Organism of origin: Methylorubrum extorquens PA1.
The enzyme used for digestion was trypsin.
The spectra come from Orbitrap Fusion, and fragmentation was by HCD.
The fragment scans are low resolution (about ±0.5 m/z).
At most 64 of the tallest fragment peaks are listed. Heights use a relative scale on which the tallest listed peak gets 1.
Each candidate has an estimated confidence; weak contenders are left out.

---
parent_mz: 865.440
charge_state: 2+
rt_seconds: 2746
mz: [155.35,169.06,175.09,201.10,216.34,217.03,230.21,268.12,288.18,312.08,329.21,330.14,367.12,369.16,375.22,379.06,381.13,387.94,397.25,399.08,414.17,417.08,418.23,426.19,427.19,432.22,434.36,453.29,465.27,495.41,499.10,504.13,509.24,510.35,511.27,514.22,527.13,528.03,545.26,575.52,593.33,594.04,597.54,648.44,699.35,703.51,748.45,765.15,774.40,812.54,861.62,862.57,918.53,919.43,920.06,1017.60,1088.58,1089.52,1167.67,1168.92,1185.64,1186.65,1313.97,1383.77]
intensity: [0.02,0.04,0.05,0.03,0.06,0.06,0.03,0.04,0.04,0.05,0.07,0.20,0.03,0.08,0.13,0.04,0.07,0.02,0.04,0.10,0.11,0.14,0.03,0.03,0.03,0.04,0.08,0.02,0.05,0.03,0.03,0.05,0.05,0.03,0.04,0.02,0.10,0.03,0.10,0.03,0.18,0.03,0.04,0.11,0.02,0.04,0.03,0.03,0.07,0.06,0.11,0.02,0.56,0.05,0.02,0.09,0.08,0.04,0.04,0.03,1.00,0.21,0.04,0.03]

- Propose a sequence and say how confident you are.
  TDLSQPAVGSAQAESIR [very high]

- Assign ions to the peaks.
  y1 (175.09); b2 (217.03); y2 (288.18); b3-H2O (312.08); b3 (330.14); y3 (375.22); b4-H2O (399.08); b4 (417.08); b4 M+1 (418.23); y4 (504.13); y10++ (509.24); b5-H2O (527.13); b5-H2O M+1 (528.03); b5 (545.26); y12++ (593.33); y13-H2O++ (648.44); y6 (703.51); y7 (774.40); b8 (812.54); y8 (861.62); y8 M+1 (862.57); y9 (918.53); y9 M+1 (919.43); y10 (1017.60); y11 (1088.58); y11 M+1 (1089.52); y12-H2O (1167.67); y12 (1185.64); y12 M+1 (1186.65); y14-NH3 (1383.77)